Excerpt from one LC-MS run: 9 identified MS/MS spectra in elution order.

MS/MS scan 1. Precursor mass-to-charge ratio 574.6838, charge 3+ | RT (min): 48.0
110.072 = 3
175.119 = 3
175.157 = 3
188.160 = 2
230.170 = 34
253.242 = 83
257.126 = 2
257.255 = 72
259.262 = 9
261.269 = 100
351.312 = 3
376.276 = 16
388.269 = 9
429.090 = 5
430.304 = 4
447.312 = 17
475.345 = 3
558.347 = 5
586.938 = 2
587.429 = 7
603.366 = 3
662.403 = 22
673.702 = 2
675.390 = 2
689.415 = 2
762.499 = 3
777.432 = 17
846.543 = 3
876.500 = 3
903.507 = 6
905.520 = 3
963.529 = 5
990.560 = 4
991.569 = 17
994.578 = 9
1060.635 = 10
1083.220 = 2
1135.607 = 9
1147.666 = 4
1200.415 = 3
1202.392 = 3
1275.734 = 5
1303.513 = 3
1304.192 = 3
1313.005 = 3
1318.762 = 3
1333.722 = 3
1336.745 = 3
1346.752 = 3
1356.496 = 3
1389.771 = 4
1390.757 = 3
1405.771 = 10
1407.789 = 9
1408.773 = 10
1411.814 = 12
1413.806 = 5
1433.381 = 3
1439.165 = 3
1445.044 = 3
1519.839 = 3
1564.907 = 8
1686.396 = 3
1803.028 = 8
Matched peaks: y1 376.28, y2 447.31, y4 662.40, y5 777.43, y6 876.50, y7 963.53, y9 1135.61, b1 587.43, b4 846.54, b6 1060.64, b7 1147.67, b8 1275.73, b9 1346.75, y3-17 558.35, intact tag 230.17
Possible peptides:
#1 [+229.1629]-K[+229.1629]ATSVDSQAK[+229.1629] | near certain, 99%
Modifications: a TMT 6/10/11-plex tag on the N-terminus, a TMT 6/10/11-plex tag on K1 and a TMT 6/10/11-plex tag on K10 | Monoisotopic mass: 1721.0292 Da | Share of listed intensity explained: 26% | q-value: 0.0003

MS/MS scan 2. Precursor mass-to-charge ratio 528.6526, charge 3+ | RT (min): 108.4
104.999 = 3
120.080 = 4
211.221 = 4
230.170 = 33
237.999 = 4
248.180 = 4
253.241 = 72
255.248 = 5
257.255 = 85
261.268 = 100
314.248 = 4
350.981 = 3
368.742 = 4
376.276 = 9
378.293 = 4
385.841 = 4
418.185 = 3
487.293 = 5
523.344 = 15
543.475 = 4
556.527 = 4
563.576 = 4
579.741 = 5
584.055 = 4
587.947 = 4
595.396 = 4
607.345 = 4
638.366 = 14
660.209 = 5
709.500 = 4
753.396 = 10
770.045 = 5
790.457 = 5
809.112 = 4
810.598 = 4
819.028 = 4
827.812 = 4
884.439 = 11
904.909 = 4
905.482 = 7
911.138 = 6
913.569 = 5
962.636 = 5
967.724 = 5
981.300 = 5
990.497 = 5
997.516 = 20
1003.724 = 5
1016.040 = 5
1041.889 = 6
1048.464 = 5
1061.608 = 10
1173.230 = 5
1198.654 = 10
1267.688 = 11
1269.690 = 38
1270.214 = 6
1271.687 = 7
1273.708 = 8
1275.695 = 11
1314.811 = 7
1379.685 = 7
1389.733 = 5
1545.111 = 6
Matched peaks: y1 376.28, y2 523.34, y3 638.37, y4 753.40, y5 884.44, y6 997.52, b5 1061.61, imm F 120.08, intact tag 230.17
Possible peptides:
#1 [+229.1629]-K[+229.1629]LMDDFK[+229.1629] | very likely, 90%
Modifications: a TMT 6/10/11-plex tag on the N-terminus, a TMT 6/10/11-plex tag on K1 and a TMT 6/10/11-plex tag on K7 | Monoisotopic mass: 1582.9361 Da | Share of listed intensity explained: 18% | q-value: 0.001

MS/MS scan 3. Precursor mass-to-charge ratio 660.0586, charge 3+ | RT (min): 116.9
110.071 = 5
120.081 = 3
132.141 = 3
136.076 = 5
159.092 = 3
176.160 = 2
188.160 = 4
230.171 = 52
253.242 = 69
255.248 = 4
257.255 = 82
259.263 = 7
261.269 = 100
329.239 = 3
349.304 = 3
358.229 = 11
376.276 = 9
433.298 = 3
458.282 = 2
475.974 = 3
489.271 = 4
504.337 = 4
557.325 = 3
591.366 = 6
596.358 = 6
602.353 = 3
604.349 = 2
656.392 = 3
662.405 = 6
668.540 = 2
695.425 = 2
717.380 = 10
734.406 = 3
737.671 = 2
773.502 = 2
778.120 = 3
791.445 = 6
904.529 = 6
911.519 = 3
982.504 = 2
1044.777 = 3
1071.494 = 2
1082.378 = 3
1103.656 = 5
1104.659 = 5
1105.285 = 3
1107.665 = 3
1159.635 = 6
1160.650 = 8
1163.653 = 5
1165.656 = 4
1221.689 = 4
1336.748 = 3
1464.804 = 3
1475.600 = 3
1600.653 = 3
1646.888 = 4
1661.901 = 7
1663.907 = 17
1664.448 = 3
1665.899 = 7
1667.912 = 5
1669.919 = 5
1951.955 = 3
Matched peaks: y1 376.28, y2 504.34, y3 591.37, y4 662.41, y5 791.45, y6 904.53, b1 358.23, b2 489.27, b3 602.35, b4 717.38, intact tag 230.17
Possible peptides:
#1 [+229.1629]-QMLDK[+229.1629]LEASQK[+229.1629] | very likely, 90%
Modifications: a TMT 6/10/11-plex tag on the N-terminus, a TMT 6/10/11-plex tag on K5 and a TMT 6/10/11-plex tag on K11 | Monoisotopic mass: 1977.1537 Da | Share of listed intensity explained: 21% | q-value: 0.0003

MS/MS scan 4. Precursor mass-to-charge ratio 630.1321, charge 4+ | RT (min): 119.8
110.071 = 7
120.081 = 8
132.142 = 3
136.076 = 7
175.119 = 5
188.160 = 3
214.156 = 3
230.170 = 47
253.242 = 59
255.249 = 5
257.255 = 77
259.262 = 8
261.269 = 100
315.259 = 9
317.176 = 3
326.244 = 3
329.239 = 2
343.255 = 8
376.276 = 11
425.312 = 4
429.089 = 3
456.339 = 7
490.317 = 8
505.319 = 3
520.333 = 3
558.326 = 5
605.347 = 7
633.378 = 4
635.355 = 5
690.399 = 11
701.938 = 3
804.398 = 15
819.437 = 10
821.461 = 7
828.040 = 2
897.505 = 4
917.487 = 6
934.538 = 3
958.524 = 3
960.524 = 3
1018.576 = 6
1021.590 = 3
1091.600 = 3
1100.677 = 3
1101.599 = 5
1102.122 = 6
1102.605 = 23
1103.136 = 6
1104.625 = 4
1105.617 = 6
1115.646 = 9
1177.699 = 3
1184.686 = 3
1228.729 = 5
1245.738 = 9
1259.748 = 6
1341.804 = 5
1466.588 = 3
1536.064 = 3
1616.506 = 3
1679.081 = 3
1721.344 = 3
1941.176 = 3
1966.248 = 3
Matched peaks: y1 376.28, y2 505.32, y3 633.38, y4 690.40, y5 819.44, y8^2 701.94, b6 1115.65, b6^2 558.33, b7 1228.73, b8 1341.80, intact tag 230.17
Possible peptides:
#1 [+229.1629]-GK[+229.1629]NLEDLIK[+229.1629]EGQEK[+229.1629] | very likely, 90%
Modifications: a TMT 6/10/11-plex tag on the N-terminus, a TMT 6/10/11-plex tag on K2, a TMT 6/10/11-plex tag on K9 and a TMT 6/10/11-plex tag on K14 | Monoisotopic mass: 2516.4985 Da | Share of listed intensity explained: 19% | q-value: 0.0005

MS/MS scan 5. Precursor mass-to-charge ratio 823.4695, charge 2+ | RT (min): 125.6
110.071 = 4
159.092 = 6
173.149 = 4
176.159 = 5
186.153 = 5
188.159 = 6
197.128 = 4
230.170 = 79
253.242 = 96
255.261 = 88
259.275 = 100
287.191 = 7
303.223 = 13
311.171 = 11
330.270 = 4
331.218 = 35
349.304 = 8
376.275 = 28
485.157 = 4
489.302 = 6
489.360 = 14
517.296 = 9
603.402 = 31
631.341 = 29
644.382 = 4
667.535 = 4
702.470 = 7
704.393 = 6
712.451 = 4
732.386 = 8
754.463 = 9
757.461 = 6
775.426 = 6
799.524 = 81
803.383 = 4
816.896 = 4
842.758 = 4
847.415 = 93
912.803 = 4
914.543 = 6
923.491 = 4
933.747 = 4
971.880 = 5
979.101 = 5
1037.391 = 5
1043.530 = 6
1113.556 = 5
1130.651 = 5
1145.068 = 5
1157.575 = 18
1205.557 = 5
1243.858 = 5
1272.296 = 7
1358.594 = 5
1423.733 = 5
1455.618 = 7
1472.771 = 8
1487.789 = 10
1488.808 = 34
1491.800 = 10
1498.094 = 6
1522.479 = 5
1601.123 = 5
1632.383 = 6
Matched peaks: y1 376.28, y2 489.36, y3 603.40, y4 702.47, y5 799.52, y6 914.54, b1 331.22, b2 517.30, b3 631.34, b4 732.39, b5 847.42, b7 1043.53, b8 1157.58, a1 303.22, a2 489.30, a4 704.39, internal-PVN 311.17, imm W 159.09, intact tag 230.17
Possible peptides:
#1 [+229.1629]-TWNTDPVNIK[+229.1629] | near certain, 99%
Modifications: a TMT 6/10/11-plex tag on the N-terminus and a TMT 6/10/11-plex tag on K10 | Monoisotopic mass: 1644.9241 Da | Share of listed intensity explained: 47% | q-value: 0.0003

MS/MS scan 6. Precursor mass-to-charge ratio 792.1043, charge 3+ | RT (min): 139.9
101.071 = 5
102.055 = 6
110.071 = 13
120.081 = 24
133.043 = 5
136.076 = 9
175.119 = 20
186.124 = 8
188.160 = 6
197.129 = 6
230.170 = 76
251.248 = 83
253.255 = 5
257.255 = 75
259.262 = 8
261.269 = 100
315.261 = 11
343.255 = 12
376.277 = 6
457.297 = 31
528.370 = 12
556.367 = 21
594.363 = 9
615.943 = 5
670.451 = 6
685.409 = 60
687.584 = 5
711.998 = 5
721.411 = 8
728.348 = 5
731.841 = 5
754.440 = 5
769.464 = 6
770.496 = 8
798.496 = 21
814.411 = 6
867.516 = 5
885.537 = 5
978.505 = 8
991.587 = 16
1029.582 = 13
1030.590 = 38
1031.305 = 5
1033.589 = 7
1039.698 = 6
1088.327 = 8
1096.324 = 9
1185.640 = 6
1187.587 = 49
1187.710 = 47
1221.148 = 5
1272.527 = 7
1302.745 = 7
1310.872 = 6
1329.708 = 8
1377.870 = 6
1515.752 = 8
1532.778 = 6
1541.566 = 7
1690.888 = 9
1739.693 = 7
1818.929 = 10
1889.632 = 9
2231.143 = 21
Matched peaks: y1 175.12, y6 991.59, y8 1187.71, y8^2 594.36, y9 1302.75, y13 1818.93, b1 343.26, b2 457.30, b3 556.37, b4 685.41, b5 798.50, b8 1187.59, a1 315.26, a3 528.37, a5 770.50, imm Q 101.07, imm E 102.06, imm C(cam) 133.04, intact tag 230.17
Possible peptides:
#1 [+229.1629]-INVELC[+57.0215]NDPVMK[+229.1629]SLQR | near certain, 99%
Modifications: a TMT 6/10/11-plex tag on the N-terminus, carbamidomethylation on C6 and a TMT 6/10/11-plex tag on K12 | Monoisotopic mass: 2373.2914 Da | Share of listed intensity explained: 41% | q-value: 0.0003

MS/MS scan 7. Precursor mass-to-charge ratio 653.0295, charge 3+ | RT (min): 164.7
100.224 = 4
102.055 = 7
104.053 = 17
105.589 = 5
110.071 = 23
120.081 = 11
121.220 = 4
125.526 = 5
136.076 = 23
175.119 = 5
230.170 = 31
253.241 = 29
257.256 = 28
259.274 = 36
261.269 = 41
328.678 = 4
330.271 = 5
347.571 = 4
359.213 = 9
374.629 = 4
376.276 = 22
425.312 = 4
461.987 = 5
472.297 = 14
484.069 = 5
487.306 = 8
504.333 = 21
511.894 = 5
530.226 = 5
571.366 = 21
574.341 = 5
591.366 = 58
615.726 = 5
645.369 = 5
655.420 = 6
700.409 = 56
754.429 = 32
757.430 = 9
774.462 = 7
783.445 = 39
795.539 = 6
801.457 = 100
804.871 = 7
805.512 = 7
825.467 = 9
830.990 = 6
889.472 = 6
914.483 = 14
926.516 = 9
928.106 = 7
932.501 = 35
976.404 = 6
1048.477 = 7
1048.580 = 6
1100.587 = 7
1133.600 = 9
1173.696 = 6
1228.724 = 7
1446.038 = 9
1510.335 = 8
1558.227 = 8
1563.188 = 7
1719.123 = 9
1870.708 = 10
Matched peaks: y1 376.28, y2 504.33, y3 591.37, y4 754.43, y5 825.47, y6 926.52, b1 359.21, b2 472.30, b3 571.37, b4 700.41, b5 801.46, b6 932.50, y2-17 487.31, y3-17 574.34, b5-18 783.45, b6-18 914.48, imm E 102.06, imm M 104.05, imm Y 136.08, intact tag 230.17
Possible peptides:
#1 [+229.1629]-EIVETMVTAYSQK[+229.1629] | near certain, 99%
Modifications: a TMT 6/10/11-plex tag on the N-terminus and a TMT 6/10/11-plex tag on K13 | Monoisotopic mass: 1956.0644 Da | Share of listed intensity explained: 57% | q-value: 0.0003

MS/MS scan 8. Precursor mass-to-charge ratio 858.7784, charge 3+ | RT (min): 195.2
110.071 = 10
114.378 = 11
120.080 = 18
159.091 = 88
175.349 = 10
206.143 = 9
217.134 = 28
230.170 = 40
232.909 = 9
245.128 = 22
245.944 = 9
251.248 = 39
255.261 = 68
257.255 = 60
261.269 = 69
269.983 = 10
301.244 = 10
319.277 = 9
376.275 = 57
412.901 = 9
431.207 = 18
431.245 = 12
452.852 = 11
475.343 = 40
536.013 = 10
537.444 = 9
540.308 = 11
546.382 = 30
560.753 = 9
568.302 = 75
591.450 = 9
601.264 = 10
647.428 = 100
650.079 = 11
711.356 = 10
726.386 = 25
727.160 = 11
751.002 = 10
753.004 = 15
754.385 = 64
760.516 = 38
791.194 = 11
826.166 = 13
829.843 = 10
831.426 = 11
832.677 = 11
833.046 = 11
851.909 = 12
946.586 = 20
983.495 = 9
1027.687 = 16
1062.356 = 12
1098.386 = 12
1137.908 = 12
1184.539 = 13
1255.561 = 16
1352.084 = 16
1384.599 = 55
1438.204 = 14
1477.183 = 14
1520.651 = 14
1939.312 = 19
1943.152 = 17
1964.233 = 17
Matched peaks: y1 376.28, y2 475.34, y3 546.38, y4 647.43, y5 760.52, y6 946.59, b2 431.25, b3 568.30, b4 754.39, b7 1184.54, b8 1255.56, b9 1384.60, a3 540.31, a4 726.39, internal-PF-28 217.13, internal-PF 245.13, internal-PFW 431.21, imm H 110.07, imm F 120.08, imm W 159.09, intact tag 230.17
Possible peptides:
#1 [+229.1629]-NSHWWEDAEPFWITAVK[+229.1629] | near certain, 99%
Modifications: a TMT 6/10/11-plex tag on the N-terminus and a TMT 6/10/11-plex tag on K17 | Monoisotopic mass: 2573.3109 Da | Share of listed intensity explained: 53% | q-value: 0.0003

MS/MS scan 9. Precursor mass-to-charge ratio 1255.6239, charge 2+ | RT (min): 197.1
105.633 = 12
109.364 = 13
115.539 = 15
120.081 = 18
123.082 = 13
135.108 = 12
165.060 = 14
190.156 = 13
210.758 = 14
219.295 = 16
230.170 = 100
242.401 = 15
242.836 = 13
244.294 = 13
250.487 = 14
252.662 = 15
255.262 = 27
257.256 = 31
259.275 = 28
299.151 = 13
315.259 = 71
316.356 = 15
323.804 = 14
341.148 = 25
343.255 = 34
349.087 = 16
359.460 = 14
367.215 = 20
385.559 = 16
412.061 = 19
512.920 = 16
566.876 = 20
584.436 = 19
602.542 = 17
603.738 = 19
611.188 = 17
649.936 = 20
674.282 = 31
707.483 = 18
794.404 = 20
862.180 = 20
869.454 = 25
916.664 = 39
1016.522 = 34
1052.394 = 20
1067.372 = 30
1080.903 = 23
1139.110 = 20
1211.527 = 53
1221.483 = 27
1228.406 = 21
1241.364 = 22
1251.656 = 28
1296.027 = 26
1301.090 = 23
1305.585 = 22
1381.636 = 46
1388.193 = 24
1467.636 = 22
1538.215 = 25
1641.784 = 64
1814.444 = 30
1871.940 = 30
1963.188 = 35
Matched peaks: y11 1211.53, y13 1381.64, y15 1641.78, b1 343.26, b6 869.45, b7 1016.52, a1 315.26, internal-PNE 341.15, imm F 120.08, intact tag 230.17
Possible peptides:
#1 [+229.1629]-IPNEADFLAVYSTSSGYGSFR | very likely, 90%
Modifications: a TMT 6/10/11-plex tag on the N-terminus | Monoisotopic mass: 2509.2328 Da | Share of listed intensity explained: 30% | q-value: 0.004

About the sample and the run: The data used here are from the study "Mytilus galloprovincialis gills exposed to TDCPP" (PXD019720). The sample under study is from Mytilus galloprovincialis. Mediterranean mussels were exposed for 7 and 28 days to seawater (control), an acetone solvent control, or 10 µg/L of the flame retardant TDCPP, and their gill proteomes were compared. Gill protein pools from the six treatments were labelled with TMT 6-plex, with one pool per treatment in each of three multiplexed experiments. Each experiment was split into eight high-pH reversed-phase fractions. Sample conditions: run type: fraction series; material: gills; mixed conditions: control, solvent control (acetone) and TDCPP 10 µg/L at 7 and 28 days; extract: high pH reversed-phase peptide fraction; fraction: fraction 6. Cleavage enzyme: trypsin. The data come from LTQ Orbitrap Elite.